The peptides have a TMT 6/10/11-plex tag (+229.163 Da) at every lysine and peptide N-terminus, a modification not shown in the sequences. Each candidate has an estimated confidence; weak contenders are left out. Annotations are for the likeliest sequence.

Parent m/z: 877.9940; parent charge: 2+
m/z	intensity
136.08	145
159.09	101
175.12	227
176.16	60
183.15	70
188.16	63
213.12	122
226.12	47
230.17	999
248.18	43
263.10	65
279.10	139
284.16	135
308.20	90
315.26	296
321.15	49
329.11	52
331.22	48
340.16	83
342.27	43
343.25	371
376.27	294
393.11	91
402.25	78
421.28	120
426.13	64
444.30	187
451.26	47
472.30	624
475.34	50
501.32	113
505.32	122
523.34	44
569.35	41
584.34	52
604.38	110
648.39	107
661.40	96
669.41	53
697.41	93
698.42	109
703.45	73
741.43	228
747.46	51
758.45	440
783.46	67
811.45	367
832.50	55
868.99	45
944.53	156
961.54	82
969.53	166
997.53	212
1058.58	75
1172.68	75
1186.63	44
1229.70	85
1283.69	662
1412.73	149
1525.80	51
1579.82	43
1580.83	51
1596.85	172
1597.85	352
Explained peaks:
y1	175.12
y3	451.26
y5	661.40
y6	758.45
y7	944.53
y8	1058.58
y9	1186.63
y10	1283.69
y11	1412.73
b1	343.25
b2	472.30
b3	569.35
b4	697.41
b5	811.45
b6	997.53
y2-NH3	321.15
y6-NH3	741.43
a1	315.26
a2	444.30
a4	669.41
a5	783.46
a6	969.53
p-H2O++	868.99
int PQ	226.12
int PPI	308.20
int PQN	340.16
int PPIL	421.28
int PPILY	584.34
Y immonium	136.08
W immonium	159.09
intact tag	230.17
What it could be:
#1 IEPQNWPPILYR, 0.99
PTMs: only the fixed ones | Calculated monoisotopic mass: 1753.9718 Da | Matched intensity: 67% | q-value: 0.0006 | Species: Drosophila melanogaster | Order taken from the database: P8-I9, L10-Y11

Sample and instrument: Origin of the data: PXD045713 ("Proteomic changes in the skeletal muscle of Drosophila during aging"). The sample was prepared from Drosophila melanogaster. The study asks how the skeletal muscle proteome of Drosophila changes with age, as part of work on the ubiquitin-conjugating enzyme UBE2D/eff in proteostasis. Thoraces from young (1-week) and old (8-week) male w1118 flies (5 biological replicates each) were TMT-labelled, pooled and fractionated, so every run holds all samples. The sample: run type: fraction series; strain: w1118; material: thorax (skeletal muscle), male; mixed conditions: age 1 week and 8 weeks; fraction: 4. Proteins were digested with trypsin. MS2 spectra: HCD, acquired on Orbitrap Fusion.